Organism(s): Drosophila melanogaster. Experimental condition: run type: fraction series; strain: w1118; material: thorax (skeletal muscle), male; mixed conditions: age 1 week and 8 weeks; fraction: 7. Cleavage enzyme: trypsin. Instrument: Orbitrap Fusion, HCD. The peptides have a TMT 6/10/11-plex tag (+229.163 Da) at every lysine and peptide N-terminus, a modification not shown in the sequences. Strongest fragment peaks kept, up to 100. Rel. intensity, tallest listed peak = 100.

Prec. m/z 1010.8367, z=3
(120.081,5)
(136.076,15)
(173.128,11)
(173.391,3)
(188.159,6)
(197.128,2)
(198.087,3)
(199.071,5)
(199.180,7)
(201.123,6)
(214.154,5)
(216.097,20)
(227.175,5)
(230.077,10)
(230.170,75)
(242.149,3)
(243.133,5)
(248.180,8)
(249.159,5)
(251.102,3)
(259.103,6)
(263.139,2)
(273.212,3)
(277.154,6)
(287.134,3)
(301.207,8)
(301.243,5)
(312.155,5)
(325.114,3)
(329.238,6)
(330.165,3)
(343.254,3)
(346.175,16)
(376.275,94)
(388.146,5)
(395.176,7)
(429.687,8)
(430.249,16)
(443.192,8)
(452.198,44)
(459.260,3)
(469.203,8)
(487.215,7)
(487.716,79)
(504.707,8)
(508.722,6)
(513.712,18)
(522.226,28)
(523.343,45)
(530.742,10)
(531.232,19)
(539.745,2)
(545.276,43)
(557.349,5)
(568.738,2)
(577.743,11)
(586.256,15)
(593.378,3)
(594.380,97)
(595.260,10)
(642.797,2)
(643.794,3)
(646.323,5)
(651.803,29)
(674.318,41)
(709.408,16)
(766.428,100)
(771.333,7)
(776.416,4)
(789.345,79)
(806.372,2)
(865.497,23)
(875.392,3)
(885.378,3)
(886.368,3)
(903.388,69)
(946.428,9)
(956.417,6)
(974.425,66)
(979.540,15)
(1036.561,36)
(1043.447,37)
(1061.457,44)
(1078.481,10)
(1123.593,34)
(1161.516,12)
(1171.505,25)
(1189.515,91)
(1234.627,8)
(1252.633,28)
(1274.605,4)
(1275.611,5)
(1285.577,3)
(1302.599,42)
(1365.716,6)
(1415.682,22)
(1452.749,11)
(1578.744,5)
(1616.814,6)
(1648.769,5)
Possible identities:
- AEDEDNASQILYSIESGNVGDAFK, confident
Chemical formula: C125[13C]8H206N30[15N]2O48 | Error: +0.4 ppm | Intensity explained: 76% | From protein: DE-cadherin (shg, Q24298) | Measured neutral mass: 3029.488 Da | Residues whose order the peaks leave open: none
Fragment assignments: 766.43 [y(5)], 594.38 [y(3)], 376.28 [y(1)], 1189.52 [b(9)], 789.35 [b(5)], 230.17 [intact tag], 903.39 [b(6)], 974.43 [b(7)], 523.34 [y(2)], 1061.46 [b(8)], 545.28 [b(3)], 1302.60 [b(10)], 674.32 [b(4)], 1043.45 [b(8)-H2O], 1036.56 [y(8)], 1123.59 [y(9)], 1252.63 [y(10)], 1171.51 [b(9)-H2O], 865.50 [y(6)], 1415.68 [b(11)], 216.10 [int. SQ], 430.25 [b(2)], 709.41 [y(4)], 979.54 [y(7)], 136.08 [immonium Y], 1161.52 [a(9)], 173.13 [int. SI-CO], 1452.75 [y(12)], 230.08 [int. DN], 946.43 [a(7)], 301.21 [b(1)], 1234.63 [y(10)-H2O], 199.18 [int. IL-CO], 771.33 [b(5)-H2O], 201.12 [int. SI], 259.10 [int. SGN], 277.15 [int. LY], 956.42 [b(7)-H2O], 1365.72 [y(11)], 646.32 [a(4)], 249.16 [int. LY-CO], 1578.74 [b(12)], 214.15 [int. QI-CO], 388.15 [int. DNAS], 243.13 [int. IE], 1275.61 [a(10) isotope], 227.18 [int. IL], 312.16 [int. SIE-H2O], 120.08 [immonium F], 1274.61 [a(10)], 885.38 [b(6)-H2O], 273.21 [a(1)], 287.13 [int. ASQ], 242.15 [int. QI], 875.39 [a(6)], 1285.58 [b(10)-NH3], 886.37 [b(6)-NH3], 330.17 [int. SIE], 198.09 [int. SQ-H2O], 251.10 [int. YS]